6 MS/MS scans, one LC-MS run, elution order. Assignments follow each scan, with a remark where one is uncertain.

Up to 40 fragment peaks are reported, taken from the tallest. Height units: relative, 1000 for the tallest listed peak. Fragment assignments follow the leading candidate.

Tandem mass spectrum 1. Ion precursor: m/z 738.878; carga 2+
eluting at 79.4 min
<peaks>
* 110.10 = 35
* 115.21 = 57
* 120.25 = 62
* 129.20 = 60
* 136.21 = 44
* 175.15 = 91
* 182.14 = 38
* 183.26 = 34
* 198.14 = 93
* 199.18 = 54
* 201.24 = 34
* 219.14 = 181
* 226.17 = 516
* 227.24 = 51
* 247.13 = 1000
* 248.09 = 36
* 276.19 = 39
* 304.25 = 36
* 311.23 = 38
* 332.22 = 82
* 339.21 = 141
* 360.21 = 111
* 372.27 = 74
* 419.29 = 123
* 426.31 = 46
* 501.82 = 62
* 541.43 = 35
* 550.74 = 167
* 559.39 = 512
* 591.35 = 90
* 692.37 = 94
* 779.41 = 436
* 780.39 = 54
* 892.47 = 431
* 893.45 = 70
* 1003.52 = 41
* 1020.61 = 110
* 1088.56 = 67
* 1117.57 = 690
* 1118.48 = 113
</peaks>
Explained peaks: 175.15 (y1 +R) | 419.29 (y3 +ML) | 591.35 (y5 +GD) | 692.37 (y6 +T) | 779.41 (y7 +S) | 892.47 (y8 +I) | 1020.61 (y9 +Q) | 1117.57 (y10 +P) | 559.39 (y10++) | 247.13 (b2 +(+26.02)-YG) | 360.21 (b3 +I) | 1003.52 (y9-NH3) | 501.82 (y9-H2O++) | 219.14 (a2) | 332.22 (a3) | 136.21 (Y immonium) | 780.39 (y7 13C) | 893.45 (y8 13C) | 1118.48 (y10 13C)
What it could be:
1) (+26.02)-YGIPQISTGDMLR: 0.85
Residues the ladder does not order: Y1-G2, G9-D10, M11-L12

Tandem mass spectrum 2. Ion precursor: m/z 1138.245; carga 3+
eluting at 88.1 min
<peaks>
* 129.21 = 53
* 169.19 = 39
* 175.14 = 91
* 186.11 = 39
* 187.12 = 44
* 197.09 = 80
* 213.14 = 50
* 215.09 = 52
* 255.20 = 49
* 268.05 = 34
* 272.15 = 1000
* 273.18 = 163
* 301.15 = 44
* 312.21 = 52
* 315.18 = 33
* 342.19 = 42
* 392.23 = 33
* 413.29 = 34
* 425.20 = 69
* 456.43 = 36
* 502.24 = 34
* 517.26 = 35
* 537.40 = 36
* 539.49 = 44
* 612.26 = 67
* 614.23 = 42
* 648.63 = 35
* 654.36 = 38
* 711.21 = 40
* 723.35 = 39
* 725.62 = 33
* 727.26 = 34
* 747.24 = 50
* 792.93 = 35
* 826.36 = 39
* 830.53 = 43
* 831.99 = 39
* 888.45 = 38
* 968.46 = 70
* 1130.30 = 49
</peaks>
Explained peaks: 175.14 (y1 +R) | 272.15 (y2 +P) | 727.26 (y6) | 826.36 (y7 +V) | 215.09 (b2 +(+42.01)-TA) | 1130.30 (b21++) | 255.20 (y2-NH3) | 197.09 (b2-H2O) | 312.21 (b3-H2O) | 612.26 (b6-H2O) | 888.45 (b8-H2O) | 187.12 (a2)
What it could be:
1) (+42.01)-TADGKDYLVVATTRPETLLGDTGVAVNPEDPR: 0.20
2) (+42.01)-TADGKDYLVVATTRPETILGDTGVAVNPEDPR: 0.20
Leucine and isoleucine cannot be told apart here.

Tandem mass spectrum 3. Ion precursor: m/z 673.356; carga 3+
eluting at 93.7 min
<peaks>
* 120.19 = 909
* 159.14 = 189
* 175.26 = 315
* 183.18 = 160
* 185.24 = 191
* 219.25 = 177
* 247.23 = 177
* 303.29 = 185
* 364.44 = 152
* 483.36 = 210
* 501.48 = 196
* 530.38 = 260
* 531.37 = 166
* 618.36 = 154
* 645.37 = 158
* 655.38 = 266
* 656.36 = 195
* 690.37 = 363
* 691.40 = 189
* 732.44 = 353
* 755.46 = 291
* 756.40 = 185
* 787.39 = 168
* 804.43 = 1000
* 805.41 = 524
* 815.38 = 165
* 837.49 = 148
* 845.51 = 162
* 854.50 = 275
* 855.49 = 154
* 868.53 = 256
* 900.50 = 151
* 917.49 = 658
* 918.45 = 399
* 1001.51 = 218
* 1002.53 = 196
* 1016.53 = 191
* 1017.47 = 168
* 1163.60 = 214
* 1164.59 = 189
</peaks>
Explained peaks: none
What it could be: unassigned

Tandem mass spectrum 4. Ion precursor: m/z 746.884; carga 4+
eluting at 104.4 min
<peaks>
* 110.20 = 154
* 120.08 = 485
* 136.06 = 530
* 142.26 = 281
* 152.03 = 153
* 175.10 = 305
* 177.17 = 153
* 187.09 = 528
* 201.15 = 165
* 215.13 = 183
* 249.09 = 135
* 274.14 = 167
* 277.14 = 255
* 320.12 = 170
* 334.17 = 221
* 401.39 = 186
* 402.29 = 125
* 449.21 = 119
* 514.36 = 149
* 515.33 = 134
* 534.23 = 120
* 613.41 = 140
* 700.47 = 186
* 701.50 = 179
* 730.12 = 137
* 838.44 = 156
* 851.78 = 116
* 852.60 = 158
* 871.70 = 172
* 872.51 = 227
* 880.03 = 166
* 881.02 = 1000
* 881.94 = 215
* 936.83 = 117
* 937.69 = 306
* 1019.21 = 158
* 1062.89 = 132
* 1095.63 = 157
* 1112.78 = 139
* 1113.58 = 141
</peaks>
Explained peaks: 175.10 (y1 +R) | 401.39 (y3 +LI) | 201.15 (y3++) | 514.36 (y4 +I) | 613.41 (y5 +V) | 700.47 (y6 +S) | 730.12 (y12++) | 851.78 (y15++ +GEG) | 880.03 (y16++ +G) | 215.13 (b2 +LT) | 534.23 (b5 +N(+0.98)GF) | 1113.58 (b10) | 937.69 (b26+++) | 1095.63 (b10-H2O) | 187.09 (a2) | 936.83 (y17++ or b18-H2O++) | 110.20 (H immonium) | 120.08 (F immonium) | 136.06 (Y immonium)
What it could be:
1) LTN(+0.98)GFEVTSYIGGEGHNLQEHSVILIR: 0.80

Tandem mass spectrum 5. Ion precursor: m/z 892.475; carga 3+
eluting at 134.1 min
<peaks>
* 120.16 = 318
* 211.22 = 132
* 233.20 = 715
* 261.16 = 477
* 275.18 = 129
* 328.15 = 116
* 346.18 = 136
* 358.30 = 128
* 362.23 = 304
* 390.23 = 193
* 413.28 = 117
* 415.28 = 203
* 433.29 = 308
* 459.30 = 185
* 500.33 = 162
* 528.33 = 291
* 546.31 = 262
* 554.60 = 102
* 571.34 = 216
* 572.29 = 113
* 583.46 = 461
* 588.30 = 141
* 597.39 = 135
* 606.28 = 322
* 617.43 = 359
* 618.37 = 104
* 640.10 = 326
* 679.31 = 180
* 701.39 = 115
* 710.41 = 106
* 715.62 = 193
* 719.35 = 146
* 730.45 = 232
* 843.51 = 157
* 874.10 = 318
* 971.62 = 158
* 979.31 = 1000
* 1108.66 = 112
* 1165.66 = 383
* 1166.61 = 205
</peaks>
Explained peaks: 275.18 (y3 +GAK) | 362.23 (y4 +S) | 433.29 (y5 +A) | 546.31 (y6 +L) | 617.43 (y7 +A) | 730.45 (y8 +L) | 843.51 (y9 +L) | 971.62 (y10 +Q) | 1108.66 (y11 +H) | 1165.66 (y12 +G) | 583.46 (y12++) | 640.10 (y13++ +L) | 715.62 (y14++ +C(+47.98)) | 874.10 (y17++ +FGI) | 979.31 (y19++ +PL) | 261.16 (b2 +FL) | 390.23 (b3 +E) | 606.28 (b5 +TD) | 719.35 (b6 +I) | 415.28 (y5-H2O) | 528.33 (y6-H2O) | 588.30 (b5-H2O) | 701.39 (b6-H2O) | 233.20 (a2) | 120.16 (F immonium) | 618.37 (y7 13C) | 1166.61 (y12 13C)
What it could be:
1) FLETDIPLFGIC(+47.98)LGHQLLALASGAK: 0.85
Residues the ladder does not order: F1-L2, T4-D5, P7-L8, F9-I11, G23-K25

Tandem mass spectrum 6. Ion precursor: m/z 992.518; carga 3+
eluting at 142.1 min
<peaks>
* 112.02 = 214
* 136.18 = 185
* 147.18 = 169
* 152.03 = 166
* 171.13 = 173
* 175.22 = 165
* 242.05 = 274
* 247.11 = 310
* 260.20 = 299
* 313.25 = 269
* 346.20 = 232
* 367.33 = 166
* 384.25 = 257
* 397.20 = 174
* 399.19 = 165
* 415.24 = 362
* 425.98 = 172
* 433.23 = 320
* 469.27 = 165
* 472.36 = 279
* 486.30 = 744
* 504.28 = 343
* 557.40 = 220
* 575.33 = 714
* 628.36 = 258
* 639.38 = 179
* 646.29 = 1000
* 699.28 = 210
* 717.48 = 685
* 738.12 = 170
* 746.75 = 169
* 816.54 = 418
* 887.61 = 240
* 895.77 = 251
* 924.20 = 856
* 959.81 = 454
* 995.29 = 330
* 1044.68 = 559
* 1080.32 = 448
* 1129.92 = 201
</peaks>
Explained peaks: none
What it could be: none found

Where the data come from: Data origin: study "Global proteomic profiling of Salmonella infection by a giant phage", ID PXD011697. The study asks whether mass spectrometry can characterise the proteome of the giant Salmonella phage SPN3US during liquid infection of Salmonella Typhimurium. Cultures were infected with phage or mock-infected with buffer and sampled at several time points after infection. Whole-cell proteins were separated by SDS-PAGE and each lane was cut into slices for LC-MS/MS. The sample: organism: Salmonella enterica serovar Typhimurium; material: cells; medium: M9CA medium with glucose. Digestion protease: trypsin. The experiment used Orbitrap Fusion Lumos as its mass spectrometer. Low-resolution MS/MS; allow 0.5 m/z on fragment masses.